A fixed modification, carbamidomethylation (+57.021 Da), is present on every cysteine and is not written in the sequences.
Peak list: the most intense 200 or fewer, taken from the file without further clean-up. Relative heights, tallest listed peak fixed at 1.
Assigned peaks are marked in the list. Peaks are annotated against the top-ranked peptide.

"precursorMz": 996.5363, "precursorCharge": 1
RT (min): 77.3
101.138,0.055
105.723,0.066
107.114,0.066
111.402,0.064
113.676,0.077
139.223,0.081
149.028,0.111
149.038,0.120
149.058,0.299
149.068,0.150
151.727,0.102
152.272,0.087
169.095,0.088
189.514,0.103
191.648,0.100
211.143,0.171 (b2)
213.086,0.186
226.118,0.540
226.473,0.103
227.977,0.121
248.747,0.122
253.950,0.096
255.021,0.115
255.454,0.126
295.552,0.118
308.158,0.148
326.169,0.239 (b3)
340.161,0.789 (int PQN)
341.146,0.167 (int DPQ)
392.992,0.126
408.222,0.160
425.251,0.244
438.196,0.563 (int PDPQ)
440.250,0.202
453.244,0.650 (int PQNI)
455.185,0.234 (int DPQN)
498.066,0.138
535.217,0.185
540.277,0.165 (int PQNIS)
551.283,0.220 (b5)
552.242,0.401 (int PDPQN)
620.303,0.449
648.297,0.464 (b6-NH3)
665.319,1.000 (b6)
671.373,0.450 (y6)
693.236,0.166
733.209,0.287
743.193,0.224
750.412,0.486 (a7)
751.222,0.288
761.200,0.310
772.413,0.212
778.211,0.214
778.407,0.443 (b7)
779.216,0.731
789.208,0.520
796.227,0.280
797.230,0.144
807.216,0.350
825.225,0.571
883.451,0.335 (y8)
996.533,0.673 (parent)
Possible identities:
#1 LPDPQNISL [99%]
Mods: none
Monoisotopic mass: 995.5288 Da
Explained intensity: 45%
Bonds covered: 6 of 8
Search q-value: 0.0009
Taxon: Homo sapiens
Order not fixed by the main ion series: P4-Q5, S8-L9

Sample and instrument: Species sampled: Homo sapiens. Sample conditions: strain: Jurkat; material: cells; health: T-cell acute lymphoblastic leukemia; treatment: lysis with sodium deoxycholate; dose: 0.25% (w/v); extract: HLA class I immunoprecipitation (W6/32); fraction: pooled even fractions. Enzyme: none (no digestion step). MS/MS acquired on Orbitrap Fusion Lumos.